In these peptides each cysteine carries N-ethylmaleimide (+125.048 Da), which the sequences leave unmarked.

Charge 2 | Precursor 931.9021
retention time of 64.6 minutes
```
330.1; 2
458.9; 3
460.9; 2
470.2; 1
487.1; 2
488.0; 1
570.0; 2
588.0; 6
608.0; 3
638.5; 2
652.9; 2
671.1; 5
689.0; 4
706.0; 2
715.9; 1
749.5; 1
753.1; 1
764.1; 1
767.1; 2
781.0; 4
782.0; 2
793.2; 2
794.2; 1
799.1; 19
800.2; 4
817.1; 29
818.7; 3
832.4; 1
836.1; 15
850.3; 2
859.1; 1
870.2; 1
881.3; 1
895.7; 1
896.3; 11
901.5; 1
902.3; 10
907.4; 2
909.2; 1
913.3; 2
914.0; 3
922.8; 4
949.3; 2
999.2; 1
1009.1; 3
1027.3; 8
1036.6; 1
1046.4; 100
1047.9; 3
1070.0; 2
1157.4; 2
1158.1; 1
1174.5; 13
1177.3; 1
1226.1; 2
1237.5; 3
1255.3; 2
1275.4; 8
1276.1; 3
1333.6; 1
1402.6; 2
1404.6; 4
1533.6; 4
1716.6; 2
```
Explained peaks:
- 608.0: y5
- 836.1: y6 +C
- 1046.4: y8 +PI
- 1174.5: y9 +Q
- 1275.4: y10 +T
- 638.5: y10++
- 1404.6: y11 +E
- 1533.6: y12 +E
- 767.1: y12++
- 330.1: b2 +TC
- 458.9: b3 +E
- 588.0: b4 +E
- 689.0: b5 +T
- 817.1: b6 +Q
- 914.0: b7 +P
- 1027.3: b8 +I
- 1255.3: b9 +C
- 1157.4: y9-NH3
- 671.1: b5-H2O
- 799.1: b6-H2O
- 896.3: b7-H2O
- 1009.1: b8-H2O
- 1237.5: b9-H2O
- 922.8: precursor-H2O++
Peptide candidates:
1. TCEETQPICFENAK [secure, 99%]
Precursor error: +1.8 ppm
Explained intensity: 76%
Backbone bonds with an ion: 8 of 13
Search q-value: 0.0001
Neutral mass: 1861.790 Da
Residues whose order the peaks leave open: T1-C2, F10-K14

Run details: Proteolysis was carried out with trypsin. The spectra come from Orbitrap Fusion Lumos, and fragmentation was by CID. Fragment masses are of low resolution, good to about 0.5 m/z.